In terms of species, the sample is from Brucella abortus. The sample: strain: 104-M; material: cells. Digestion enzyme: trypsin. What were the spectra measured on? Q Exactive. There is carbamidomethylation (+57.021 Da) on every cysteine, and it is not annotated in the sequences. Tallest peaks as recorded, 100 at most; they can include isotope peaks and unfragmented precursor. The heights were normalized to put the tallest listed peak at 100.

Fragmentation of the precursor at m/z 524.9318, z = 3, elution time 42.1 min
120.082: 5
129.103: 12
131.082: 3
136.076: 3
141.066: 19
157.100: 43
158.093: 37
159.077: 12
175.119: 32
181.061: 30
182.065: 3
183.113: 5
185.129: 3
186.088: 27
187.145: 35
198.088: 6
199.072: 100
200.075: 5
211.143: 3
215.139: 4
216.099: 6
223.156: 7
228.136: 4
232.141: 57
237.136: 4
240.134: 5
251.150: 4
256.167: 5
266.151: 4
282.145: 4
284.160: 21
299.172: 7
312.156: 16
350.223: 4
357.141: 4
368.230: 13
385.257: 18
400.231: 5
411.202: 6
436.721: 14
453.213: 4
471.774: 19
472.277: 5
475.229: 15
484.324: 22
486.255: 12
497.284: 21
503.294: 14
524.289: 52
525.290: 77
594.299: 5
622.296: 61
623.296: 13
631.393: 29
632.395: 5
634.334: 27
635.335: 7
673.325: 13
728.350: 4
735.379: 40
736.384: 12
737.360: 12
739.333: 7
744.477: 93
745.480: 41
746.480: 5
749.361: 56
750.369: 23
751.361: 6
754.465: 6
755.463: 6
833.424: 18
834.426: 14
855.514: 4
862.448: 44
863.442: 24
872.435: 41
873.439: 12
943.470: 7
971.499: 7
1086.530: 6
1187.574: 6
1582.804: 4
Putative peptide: VGASATDVHIFGADGR
Posterior probability: 0.98
Other possibilities: -
Modifications: none
Error: +2.8 ppm
Bond coverage: 12 of 15
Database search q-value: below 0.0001
From protein: sn-glycerol-3-phosphate import ATP-binding protein UgpC (ugpC, Q578E9)
Position in protein: 332-347
Residues the ladder does not order: S4-A5, G12-D14
Peak identities:
  120.082 imm(F)
  129.103 a2
  157.100 b2
  158.093 y1-NH3
  175.119 y1
  198.088 int. GAS-H2O
  216.099 int. GAS
  228.136 b3
  232.141 y2
  436.721 y8++
  475.229 y5
  486.255 y9++
  497.284 int. VHIF
  594.299 y11++
  622.296 y6
  623.296 y6 iso1
  673.325 y13++
  728.350 y15-H2O++
  735.379 y7
  736.384 y7 iso1
  737.360 y15++
  872.435 y8
  873.439 y8 iso1
  971.499 y9
  1086.530 y10
  1187.574 y11
Apparently also in the isolation window: NALDMSQLR/2 at m/z 524.27, with b2 186.088, b3 299.172, y4 503.294, y5 634.334, y6 749.361, y7 862.448